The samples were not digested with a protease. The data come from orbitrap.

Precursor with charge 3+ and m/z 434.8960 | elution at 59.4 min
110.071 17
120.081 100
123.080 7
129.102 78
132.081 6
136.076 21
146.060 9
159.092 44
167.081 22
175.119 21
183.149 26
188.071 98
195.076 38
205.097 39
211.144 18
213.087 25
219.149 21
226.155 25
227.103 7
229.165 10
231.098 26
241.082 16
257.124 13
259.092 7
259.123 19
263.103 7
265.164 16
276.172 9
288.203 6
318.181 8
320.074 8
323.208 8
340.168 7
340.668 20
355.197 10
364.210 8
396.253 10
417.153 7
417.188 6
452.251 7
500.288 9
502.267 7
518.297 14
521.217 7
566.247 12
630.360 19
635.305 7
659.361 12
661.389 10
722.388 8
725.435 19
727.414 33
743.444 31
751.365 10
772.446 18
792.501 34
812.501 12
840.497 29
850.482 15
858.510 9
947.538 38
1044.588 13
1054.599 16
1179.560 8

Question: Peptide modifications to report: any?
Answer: No, there is none to report.

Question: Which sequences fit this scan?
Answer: EEPPKEFKIW (0.99)

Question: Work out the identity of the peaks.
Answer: 205.097 = y1, 318.181 = y2, 722.388 = y5, 850.482 = y6, 947.538 = y7, 1044.588 = y8, 259.092 = b2, 241.082 = b2-H2O, 231.098 = a2, 323.208 = PPK internal, 355.197 = PKE internal, 452.251 = EPPK internal, 502.267 = PKEF internal, 518.297 = EFKI internal, 630.360 = PKEFK internal, 727.414 = PPKEFK internal, 743.444 = PKEFKI internal, 120.081 = imm. F, 159.092 = imm. W

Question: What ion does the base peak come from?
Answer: That peak, m/z 120.081, is imm. F: the immonium ion of phenylalanine.

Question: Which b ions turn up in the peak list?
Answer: b2.

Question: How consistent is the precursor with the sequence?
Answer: The theoretical value, m/z 434.8958, yields a relative error of +0.4 ppm.

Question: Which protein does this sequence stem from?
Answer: UPF0690 protein C1orf52 (C1orf52, Q8N6N3), residues 91 to 100.